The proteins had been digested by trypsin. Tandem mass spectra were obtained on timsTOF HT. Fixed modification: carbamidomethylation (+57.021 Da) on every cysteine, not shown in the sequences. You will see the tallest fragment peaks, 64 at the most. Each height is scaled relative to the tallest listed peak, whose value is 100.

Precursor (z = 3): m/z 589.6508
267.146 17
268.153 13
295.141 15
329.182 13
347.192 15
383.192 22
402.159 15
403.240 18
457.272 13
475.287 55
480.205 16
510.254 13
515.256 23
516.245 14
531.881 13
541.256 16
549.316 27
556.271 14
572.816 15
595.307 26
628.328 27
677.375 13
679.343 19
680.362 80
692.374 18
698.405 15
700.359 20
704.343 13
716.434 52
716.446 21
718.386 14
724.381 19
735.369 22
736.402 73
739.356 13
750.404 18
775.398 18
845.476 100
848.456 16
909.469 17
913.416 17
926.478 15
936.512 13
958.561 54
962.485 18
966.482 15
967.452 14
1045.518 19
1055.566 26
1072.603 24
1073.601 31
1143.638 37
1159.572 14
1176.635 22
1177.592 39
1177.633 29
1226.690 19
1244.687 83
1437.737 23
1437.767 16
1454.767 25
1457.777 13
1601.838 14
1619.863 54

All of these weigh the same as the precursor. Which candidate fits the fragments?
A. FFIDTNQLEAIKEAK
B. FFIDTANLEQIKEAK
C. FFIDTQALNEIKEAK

Which one? B, FFIDTANLEQIKEAK. Matches among the b and y ions: 8 for A, 12 for B and 8 for C.

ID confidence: 99%
Peaks accounted for: a(2) at 267.15, b(2) at 295.14, y(3)-H2O at 329.18, y(3) at 347.19, y(4)-H2O at 457.27, y(4) at 475.29, y(12)²⁺ at 680.36, y(6) at 716.43, b(13)²⁺ at 775.40, y(7) at 845.48, y(8) at 958.56, y(9)-NH3 at 1055.57, y(9) at 1072.60, y(9) isotope at 1073.60, y(10) at 1143.64, y(11)-H2O at 1226.69, y(11) at 1244.69, y(14)-H2O at 1601.84, y(14) at 1619.86